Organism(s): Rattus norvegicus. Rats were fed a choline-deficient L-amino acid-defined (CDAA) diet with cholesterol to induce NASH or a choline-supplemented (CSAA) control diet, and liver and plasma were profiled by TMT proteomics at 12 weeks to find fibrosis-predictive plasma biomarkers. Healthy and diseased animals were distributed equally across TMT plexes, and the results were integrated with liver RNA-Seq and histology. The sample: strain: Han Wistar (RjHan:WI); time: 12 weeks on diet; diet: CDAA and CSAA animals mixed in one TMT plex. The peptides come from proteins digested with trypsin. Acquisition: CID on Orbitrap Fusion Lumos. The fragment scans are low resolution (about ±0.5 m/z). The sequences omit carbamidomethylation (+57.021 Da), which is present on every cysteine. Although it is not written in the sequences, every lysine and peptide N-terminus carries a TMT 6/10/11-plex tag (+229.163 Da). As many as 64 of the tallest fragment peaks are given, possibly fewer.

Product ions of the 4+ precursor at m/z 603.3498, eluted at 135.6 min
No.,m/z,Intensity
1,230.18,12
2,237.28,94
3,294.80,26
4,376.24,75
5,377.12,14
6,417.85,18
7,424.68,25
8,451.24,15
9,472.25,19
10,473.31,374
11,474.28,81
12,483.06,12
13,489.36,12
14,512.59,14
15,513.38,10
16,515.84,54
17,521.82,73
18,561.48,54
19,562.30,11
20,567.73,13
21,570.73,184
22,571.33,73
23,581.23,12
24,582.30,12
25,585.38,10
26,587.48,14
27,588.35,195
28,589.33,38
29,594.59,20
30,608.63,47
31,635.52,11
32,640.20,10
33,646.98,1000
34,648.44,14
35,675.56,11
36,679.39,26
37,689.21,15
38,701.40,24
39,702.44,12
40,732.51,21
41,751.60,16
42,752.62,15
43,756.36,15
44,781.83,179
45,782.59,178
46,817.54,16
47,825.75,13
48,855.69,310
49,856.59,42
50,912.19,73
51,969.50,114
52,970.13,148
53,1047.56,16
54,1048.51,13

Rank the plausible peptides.
GHEVTVLRPSASVFLDPK
Match confidence: almost certain, 99%

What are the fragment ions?
y2++ 237.28, y3++ 294.80, y1 376.24, y1 M+1 377.12, y5++ 424.68, y2 473.31, y2 M+1 474.28, b8++ 561.48, b14+++ 570.73, y3-NH3 571.33, y3 588.35, y3 M+1 589.33, b16+++ 646.98, y4 701.40, y4 M+1 702.44, b12++ 732.51, b13++ 781.83, b14++ 855.69, b15++ 912.19, b16++ 969.50

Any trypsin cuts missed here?
Zero missed sites.